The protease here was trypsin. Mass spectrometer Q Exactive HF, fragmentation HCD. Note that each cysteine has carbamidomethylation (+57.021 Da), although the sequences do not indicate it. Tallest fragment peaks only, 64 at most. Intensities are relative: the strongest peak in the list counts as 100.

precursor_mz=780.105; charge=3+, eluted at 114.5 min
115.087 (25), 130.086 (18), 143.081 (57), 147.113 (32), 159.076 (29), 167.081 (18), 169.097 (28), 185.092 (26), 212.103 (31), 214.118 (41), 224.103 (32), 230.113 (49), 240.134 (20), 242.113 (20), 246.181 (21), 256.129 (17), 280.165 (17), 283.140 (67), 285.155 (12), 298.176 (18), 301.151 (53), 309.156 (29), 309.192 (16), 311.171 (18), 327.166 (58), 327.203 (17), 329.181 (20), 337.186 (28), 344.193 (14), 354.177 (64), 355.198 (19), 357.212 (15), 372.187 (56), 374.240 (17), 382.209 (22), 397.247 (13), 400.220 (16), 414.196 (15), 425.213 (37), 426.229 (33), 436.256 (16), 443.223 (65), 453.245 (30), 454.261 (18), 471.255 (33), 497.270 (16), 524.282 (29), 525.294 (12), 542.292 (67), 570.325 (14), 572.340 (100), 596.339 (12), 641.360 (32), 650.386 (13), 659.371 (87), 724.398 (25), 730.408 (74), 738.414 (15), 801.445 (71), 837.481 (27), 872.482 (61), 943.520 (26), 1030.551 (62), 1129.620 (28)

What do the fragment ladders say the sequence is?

With m/z 780.105 and charge 3+, the precursor has a neutral mass of 2337.293 Da.

Take water plus a proton (19.018) as the start and read the y series from the C-terminus:
y1 147.113: +128.095 = K
y2 246.181: +99.068 = V
y3 374.240: +128.059 = Q
y5 572.340: +198.100 = perhaps P + T (order unknown)
y6 659.371: +87.031 = S
y7 730.408: +71.037 = A
y8 801.445: +71.037 = A
y9 872.482: +71.037 = A
y10 943.520: +71.038 = A
y11 1030.551: +87.031 = S
y12 1129.620: +99.069 = V
From the last y ion up to MH+: 1208.68 = residues left unassigned

Series: b; read from: N-terminus; start: a proton (1.007):
b2 143.081: +142.074 = tentatively A + A
b3 214.118: +71.037 = A
b4 301.151: +87.033 = S
b5 372.187: +71.036 = A
b6 443.223: +71.036 = A
b7 542.292: +99.069 = V
b8 641.360: +99.068 = V

Given the precursor mass, the b ion at 641.360 and the y ion at 1129.620 break bonds that are 568.33 apart: residues left unassigned

What the steps support is [gap 142.074]ASAAVV[gap 568.33]VSAAAAS[gap 198.100]QVK; they leave the rest open.

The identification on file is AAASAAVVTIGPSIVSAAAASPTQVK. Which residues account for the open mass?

142.074 Da is AA, whose residues add up to 142.074.
568.33 Da is TIGPSI, whose residues add up to 568.322.
198.100 Da is PT, whose residues add up to 198.100.
Peptide mass: 2337.290 Da (calculated).

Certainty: 99%
Interpreted peaks: 147.11 is y1 | 246.18 is y2 | 374.24 is y3 | 572.34 is y5 | 659.37 is y6 | 730.41 is y7 | 801.45 is y8 | 872.48 is y9 | 943.52 is y10 | 1030.55 is y11 | 1129.62 is y12 | 143.08 is b2 | 214.12 is b3 | 301.15 is b4 | 372.19 is b5 | 443.22 is b6 | 542.29 is b7 | 641.36 is b8 | 130.09 is y1-NH3 | 357.21 is y3-NH3 | 283.14 is b4-H2O | 354.18 is b5-H2O | 425.21 is b6-H2O | 524.28 is b7-H2O | 724.40 is b9-H2O | 837.48 is b10-H2O | 115.09 is a2 | 344.19 is a5 | 159.08 is int AS | 167.08 is int PS-H2O | 185.09 is int PS | 212.10 is int TQ-H2O | 224.10 is int GPS-H2O | 230.11 is int TQ | 242.11 is int GPS | 256.13 is int ASP | 280.17 is int PSI-H2O | 285.16 is int AAAA | 298.18 is int PSI | 309.16 is int PTQ-H2O | 311.17 is int TQV-H2O | 327.17 is int PTQ | 329.18 is int TQV | 355.20 is int IGPS | 414.20 is int SPTQ